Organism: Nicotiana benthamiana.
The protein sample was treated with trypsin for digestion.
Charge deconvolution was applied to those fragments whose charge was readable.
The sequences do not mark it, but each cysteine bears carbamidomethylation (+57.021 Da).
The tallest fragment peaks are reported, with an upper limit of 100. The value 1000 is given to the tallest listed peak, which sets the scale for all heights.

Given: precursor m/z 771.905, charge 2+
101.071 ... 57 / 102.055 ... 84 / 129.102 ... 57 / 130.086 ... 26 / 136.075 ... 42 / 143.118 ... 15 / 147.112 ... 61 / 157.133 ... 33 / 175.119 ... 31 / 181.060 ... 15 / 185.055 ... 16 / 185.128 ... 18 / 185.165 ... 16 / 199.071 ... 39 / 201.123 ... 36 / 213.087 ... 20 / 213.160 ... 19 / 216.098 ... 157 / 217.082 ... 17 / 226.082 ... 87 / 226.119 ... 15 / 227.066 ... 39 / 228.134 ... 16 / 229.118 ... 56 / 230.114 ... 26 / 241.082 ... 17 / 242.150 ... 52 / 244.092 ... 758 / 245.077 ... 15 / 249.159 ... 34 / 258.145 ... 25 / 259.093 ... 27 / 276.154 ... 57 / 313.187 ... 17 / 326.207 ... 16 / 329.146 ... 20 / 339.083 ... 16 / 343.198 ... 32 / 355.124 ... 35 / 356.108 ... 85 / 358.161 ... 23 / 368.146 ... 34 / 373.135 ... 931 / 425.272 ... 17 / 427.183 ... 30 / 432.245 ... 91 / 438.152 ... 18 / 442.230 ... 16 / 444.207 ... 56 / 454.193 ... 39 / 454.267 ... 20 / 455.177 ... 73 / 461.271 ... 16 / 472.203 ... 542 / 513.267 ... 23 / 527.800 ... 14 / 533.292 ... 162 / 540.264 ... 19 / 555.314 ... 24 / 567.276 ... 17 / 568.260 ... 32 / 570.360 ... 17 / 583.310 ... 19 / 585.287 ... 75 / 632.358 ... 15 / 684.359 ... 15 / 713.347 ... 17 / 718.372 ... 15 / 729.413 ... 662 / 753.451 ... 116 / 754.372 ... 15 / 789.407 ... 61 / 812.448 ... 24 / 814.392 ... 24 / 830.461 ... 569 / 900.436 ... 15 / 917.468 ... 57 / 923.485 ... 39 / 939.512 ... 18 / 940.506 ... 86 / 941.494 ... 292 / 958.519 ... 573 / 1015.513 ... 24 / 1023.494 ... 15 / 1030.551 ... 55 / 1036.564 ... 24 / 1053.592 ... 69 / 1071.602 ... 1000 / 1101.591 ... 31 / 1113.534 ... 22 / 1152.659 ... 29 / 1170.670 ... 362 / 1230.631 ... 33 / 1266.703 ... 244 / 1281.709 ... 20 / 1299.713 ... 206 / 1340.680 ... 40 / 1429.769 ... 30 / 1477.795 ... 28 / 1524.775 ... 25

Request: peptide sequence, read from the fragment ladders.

Charge 2+ and m/z 771.905 put the neutral mass of the precursor at 1541.795 Da.

y ladder as read from the C-terminus, with water plus a proton (19.018) as the base:
y1 147.112: +128.094 = K
y2 276.154: +129.042 = E
y 432.245: +156.091 = a gap consistent with R, or G + V
y 533.292: +101.047 = T
y 632.358: +99.066 = V
y 729.413: +97.055 = P
y 830.461: +101.048 = T
y 958.519: +128.058 = Q
y 1071.602: +113.083 = L/I
y 1170.670: +99.068 = V
y 1299.713: +129.043 = E
Whole peptide (MH+) minus the last y ion: 243.09 = a gap consistent with D + Q, or E + N, or G + W

b series (read from the N-terminus; start 1.007, a proton):
b2 244.092: +243.085 = a gap consistent with D + Q, or E + N, or G + W
b3 373.135: +129.043 = E
b4 472.203: +99.068 = V
b5 585.287: +113.084 = L/I
b6 713.347: +128.060 = Q
b7 814.392: +101.045 = T

Sequence with mass gaps: {243.085}EVLQTPVT{156.091}EK. Read L as L or I.

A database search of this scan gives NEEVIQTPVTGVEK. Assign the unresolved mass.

Gap 243.085 -> NE (243.086)
Gap 156.091 -> GV (156.090)
The peptide's calculated mass is 1541.794 Da.

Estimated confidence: near certain
Peak annotations:
  101.071 Imm-Q
  102.055 Imm-E
  129.102 y1-H2O
  130.086 y1-NH3
  147.112 y1
  185.165 int. VI-CO
  201.123 int. VT
  213.160 int. VI
  216.098 a2
  226.082 b2-H2O
  227.066 b2-NH3
  229.118 int. EV
  230.114 int. QT
  241.082 int. EE-H2O
  242.150 int. IQ
  244.092 b2
  258.145 y2-H2O
  259.093 int. EE
  276.154 y2
  343.198 int. IQT
  355.124 b3-H2O
  356.108 b3-NH3
  358.161 int. EEV
  373.135 b3
  432.245 y4
  444.207 a4
  454.193 b4-H2O
  454.267 int. PVTGV
  455.177 b4-NH3
  472.203 b4
  533.292 y5
  567.276 b5-H2O
  568.260 b5-NH3
  583.310 int. PVTGVE
  585.287 b5
  632.358 y6
  713.347 b6
  729.413 y7
  812.448 y8-H2O
  814.392 b7
  830.461 y8
  940.506 y9-H2O
  941.494 y9-NH3
  958.519 y9
  1053.592 y10-H2O
  1071.602 y10
  1152.659 y11-H2O
  1170.670 y11
  1281.709 y12-H2O
  1299.713 y12